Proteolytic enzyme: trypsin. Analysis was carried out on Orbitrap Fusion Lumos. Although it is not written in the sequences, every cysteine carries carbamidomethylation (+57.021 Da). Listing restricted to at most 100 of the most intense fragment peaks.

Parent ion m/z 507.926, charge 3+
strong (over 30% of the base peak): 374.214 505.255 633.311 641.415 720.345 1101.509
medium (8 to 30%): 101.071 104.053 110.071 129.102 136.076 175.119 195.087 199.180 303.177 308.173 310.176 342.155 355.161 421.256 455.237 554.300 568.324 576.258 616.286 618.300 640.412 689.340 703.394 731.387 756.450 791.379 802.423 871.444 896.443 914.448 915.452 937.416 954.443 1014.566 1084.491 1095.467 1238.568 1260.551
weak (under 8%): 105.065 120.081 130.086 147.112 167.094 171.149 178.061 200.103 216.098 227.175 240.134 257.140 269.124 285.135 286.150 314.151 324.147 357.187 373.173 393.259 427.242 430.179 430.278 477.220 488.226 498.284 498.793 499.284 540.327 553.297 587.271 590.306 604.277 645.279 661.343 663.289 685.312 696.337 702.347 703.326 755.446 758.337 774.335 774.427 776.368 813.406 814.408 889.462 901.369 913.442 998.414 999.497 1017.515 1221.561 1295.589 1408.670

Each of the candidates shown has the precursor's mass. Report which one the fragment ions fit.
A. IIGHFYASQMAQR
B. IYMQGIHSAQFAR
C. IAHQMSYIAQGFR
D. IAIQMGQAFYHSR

Candidate A. Matched fragment ions of the b and y series: 19 for A, 2 for B, 2 for C and 2 for D.

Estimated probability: 0.99
Assigned peaks: 101.071 is immonium Q; 104.053 is immonium M; 110.071 is immonium H; 120.081 is immonium F; 136.076 is immonium Y; 167.094 is internal GH-CO; 175.119 is y1; 195.087 is internal GH; 199.180 is a2; 200.103 is internal AQ; 216.098 is internal SQ; 227.175 is b2; 257.140 is internal HF-CO; 285.135 is internal HF; 286.150 is y2-NH3; 303.177 is y2; 308.173 is internal IGH; 342.155 is internal GHF; 357.187 is y3-NH3; 374.214 is y3; 393.259 is a4; 421.256 is b4; 455.237 is internal IGHF; 488.226 is y4-NH3; 505.255 is y4; 540.327 is a5; 568.324 is b5; 616.286 is y5-NH3; 633.311 is y5; 703.394 is a6; 720.345 is y6; 731.387 is b6; 774.427 is a7; 791.379 is y7; 802.423 is b7; 871.444 is b8-H2O; 889.462 is b8; 937.416 is y8-NH3; 954.443 is y8; 999.497 is b9-H2O; 1017.515 is b9; 1084.491 is y9-NH3; 1101.509 is y9; 1238.568 is y10; 1295.589 is y11; 1408.670 is y12